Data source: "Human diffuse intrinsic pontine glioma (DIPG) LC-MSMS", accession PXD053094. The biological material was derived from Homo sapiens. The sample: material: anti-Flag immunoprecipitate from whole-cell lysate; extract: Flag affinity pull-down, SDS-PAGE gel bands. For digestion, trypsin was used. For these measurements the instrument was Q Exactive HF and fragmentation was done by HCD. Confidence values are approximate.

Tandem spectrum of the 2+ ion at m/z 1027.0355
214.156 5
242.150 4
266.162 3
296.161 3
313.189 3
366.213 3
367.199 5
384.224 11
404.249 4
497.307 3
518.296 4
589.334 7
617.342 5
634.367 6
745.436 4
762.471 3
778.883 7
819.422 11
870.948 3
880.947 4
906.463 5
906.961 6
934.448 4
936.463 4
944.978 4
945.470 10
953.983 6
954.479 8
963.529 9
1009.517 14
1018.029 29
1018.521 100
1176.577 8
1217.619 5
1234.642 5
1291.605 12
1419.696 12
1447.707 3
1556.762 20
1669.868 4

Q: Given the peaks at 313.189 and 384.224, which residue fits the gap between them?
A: The spacing comes out at 71.035. That corresponds to alanine (A), residue mass 71.037.

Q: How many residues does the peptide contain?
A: The peptide is 18 residues long.

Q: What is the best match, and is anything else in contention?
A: QIAAIHKDLEDTEANKEK
Estimated confidence: secure, 99%
Lower-ranked matches: none close

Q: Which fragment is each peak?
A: y3 404.249, y4 518.296, y5 589.334, y7 819.422, y8 934.448, y10 1176.577, y11 1291.605, y12 1419.696, y13 1556.762, y13++ 778.883, y14 1669.868, y15++ 870.948, y16++ 906.463, b2 242.150, b3 313.189, b4 384.224, b5 497.307, b6 634.367, b7 762.471, b11 1234.642, b17++ 953.983, y17-NH3++ 954.479, b3-NH3 296.161, b4-H2O 366.213, b4-NH3 367.199, b6-NH3 617.342, b7-NH3 745.436, b11-NH3 1217.619, b13-NH3 1447.707, b16-NH3++ 880.947, b17-H2O++ 944.978, b17-NH3++ 945.470, a2 214.156, parent-H2O++ 1018.029, parent-NH3++ 1018.521, HK internal 266.162, y16++ isotope 906.961

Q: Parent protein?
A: Structural maintenance of chromosomes protein 3 (SMC3, Q9UQE7), residues 412 to 429.

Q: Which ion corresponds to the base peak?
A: The ion at m/z 1018.521 is parent-NH3++, corresponding to the whole peptide after loss of ammonia.

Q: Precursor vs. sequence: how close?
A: The theoretical value, m/z 1027.0317, yields a relative error of +3.7 ppm.